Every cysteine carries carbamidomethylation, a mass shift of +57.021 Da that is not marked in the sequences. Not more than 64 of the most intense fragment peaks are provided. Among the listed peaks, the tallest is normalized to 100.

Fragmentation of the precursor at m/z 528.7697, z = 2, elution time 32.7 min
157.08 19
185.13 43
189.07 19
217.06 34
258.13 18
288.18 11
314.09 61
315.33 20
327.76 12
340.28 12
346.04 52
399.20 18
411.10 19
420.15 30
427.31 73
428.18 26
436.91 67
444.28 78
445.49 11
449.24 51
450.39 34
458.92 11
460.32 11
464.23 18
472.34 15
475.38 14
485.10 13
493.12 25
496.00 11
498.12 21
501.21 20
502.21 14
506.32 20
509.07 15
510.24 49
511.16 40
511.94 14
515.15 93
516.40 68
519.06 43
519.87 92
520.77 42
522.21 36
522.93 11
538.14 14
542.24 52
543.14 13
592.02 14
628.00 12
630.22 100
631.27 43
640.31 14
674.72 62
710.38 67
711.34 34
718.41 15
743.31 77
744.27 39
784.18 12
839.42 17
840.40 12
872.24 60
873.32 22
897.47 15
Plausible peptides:
- ALEIDPENR, probability 0.98
Chemical formula: C44H73N13O17 | Precursor mass error: +0.1 ppm | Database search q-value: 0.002 | Stretches of unproven order: A1-L2, P6-R9
Fragment ions:
| m/z | ion |
|---|---|
| 157.08 | a2 or y1-H2O |
| 185.13 | b2 |
| 258.13 | y4²⁺ |
| 314.09 | b3 |
| 399.20 | a4 |
| 427.31 | b4 |
| 428.18 | b4 isotope |
| 436.91 | y7²⁺ |
| 515.15 | y4 |
| 519.87 | precursor-H2O²⁺ |
| 542.24 | b5 |
| 543.14 | b5 isotope |
| 630.22 | y5 |
| 631.27 | y5 isotope |
| 743.31 | y6 |
| 744.27 | y6 isotope |
| 872.24 | y7 |
| 873.32 | y7 isotope |

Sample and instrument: Protein cleavage by trypsin. These are CID spectra. Low-resolution MS/MS; allow 0.5 m/z on fragment masses.